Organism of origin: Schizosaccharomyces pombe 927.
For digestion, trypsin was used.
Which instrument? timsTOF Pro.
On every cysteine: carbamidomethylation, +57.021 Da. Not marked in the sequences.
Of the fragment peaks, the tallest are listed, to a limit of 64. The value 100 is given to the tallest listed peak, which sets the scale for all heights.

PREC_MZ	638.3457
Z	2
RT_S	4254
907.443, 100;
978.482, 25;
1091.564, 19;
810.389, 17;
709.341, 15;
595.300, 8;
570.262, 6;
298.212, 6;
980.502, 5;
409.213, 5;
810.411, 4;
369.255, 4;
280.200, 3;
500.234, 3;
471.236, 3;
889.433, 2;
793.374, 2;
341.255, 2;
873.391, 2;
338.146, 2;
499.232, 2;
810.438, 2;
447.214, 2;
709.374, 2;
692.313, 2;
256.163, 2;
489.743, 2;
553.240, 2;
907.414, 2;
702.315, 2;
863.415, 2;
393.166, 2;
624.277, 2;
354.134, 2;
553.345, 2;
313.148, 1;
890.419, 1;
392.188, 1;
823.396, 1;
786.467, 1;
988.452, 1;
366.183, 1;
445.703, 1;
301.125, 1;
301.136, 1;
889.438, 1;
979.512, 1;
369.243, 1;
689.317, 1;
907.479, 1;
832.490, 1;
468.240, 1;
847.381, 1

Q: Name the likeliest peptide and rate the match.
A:
1) AILAPTNWAYR (confidence 99%)

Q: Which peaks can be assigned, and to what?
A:
m/z 280.20: b3-H2O
m/z 298.21: b3
m/z 341.26: a4
m/z 369.26: b4
m/z 392.19: y3-NH3
m/z 489.74: y8^2
m/z 499.23: internal PTNW
m/z 595.30: y4
m/z 692.31: y5-NH3
m/z 709.34: y5
m/z 810.39: y6
m/z 889.43: y7-H2O
m/z 890.42: y7-NH3
m/z 907.44: y7
m/z 978.48: y8
m/z 1091.56: y9

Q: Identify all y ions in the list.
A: y4, y5, y6, y7, y8 and y9.